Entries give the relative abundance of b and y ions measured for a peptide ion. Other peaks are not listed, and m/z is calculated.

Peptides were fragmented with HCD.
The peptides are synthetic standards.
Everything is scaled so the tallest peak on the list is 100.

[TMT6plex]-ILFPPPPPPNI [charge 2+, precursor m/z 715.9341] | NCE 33
mass_to_charge=246.1448, rel=1.2, label=y2
mass_to_charge=343.1976, rel=8.2, label=y3
mass_to_charge=343.2543, rel=7.1, label=b1
mass_to_charge=440.2504, rel=51.8, label=y4
mass_to_charge=456.3383, rel=14.1, label=b2
mass_to_charge=537.3031, rel=30.6, label=y5
mass_to_charge=603.4067, rel=100.0, label=b3
mass_to_charge=634.3559, rel=15.3, label=y6
mass_to_charge=700.4595, rel=21.2, label=b4
mass_to_charge=731.4086, rel=2.4, label=y7
mass_to_charge=797.5123, rel=4.7, label=b5
mass_to_charge=828.4614, rel=2.4, label=y8
mass_to_charge=894.5651, rel=1.2, label=b6

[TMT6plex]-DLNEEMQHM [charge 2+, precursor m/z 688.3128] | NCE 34
mass_to_charge=150.0583, rel=2.0, label=y1
mass_to_charge=287.1172, rel=100.0, label=y2
mass_to_charge=345.1971, rel=33.0, label=b1
mass_to_charge=415.1758, rel=3.0, label=y3
mass_to_charge=458.2812, rel=15.0, label=b2
mass_to_charge=546.2163, rel=2.0, label=y4
mass_to_charge=572.3242, rel=23.0, label=b3
mass_to_charge=613.7873, rel=4.0, label=b8^2
mass_to_charge=701.3668, rel=34.0, label=b4
mass_to_charge=830.4093, rel=66.0, label=b5
mass_to_charge=961.4498, rel=27.0, label=b6
mass_to_charge=1089.5084, rel=23.0, label=b7

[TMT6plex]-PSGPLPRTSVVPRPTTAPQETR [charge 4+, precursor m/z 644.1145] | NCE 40
mass_to_charge=175.1190, rel=52.0, label=y1
mass_to_charge=276.1666, rel=100.0, label=y2
mass_to_charge=315.6639, rel=6.0, label=y5^2
mass_to_charge=405.2092, rel=3.0, label=y3
mass_to_charge=414.2550, rel=6.0, label=b2
mass_to_charge=467.7872, rel=14.0, label=b7^2
mass_to_charge=471.2765, rel=81.0, label=b3
mass_to_charge=500.7565, rel=2.0, label=y9^2
mass_to_charge=525.3174, rel=14.0, label=b13^3
mass_to_charge=533.2678, rel=5.0, label=y4
mass_to_charge=561.8271, rel=12.0, label=b9^2
mass_to_charge=568.3292, rel=6.0, label=b4
mass_to_charge=591.3508, rel=4.0, label=b15^3
mass_to_charge=611.3613, rel=36.0, label=b10^2
mass_to_charge=625.0334, rel=10.0, label=b16^3
mass_to_charge=627.3335, rel=14.0, label=y11^2
mass_to_charge=630.3206, rel=39.0, label=y5
mass_to_charge=631.6815, rel=5.0, label=y17^3
mass_to_charge=648.7125, rel=20.0, label=b17^3
mass_to_charge=660.8955, rel=44.0, label=b11^2
mass_to_charge=676.8677, rel=5.0, label=y12^2
mass_to_charge=681.4133, rel=35.0, label=b5
mass_to_charge=701.3577, rel=17.0, label=y6
mass_to_charge=709.4219, rel=9.0, label=b12^2
mass_to_charge=723.7496, rel=9.0, label=b19^3
mass_to_charge=726.4019, rel=8.0, label=y13^2
mass_to_charge=749.7450, rel=4.0, label=y21^3
mass_to_charge=766.7638, rel=26.0, label=b20^3
mass_to_charge=769.9179, rel=13.0, label=y14^2
mass_to_charge=800.4464, rel=12.0, label=b21^3
mass_to_charge=802.4053, rel=21.0, label=y7
mass_to_charge=820.4418, rel=28.0, label=y15^2
mass_to_charge=903.4531, rel=12.0, label=y8
mass_to_charge=1000.5058, rel=66.0, label=y9
mass_to_charge=1320.7837, rel=5.0, label=b11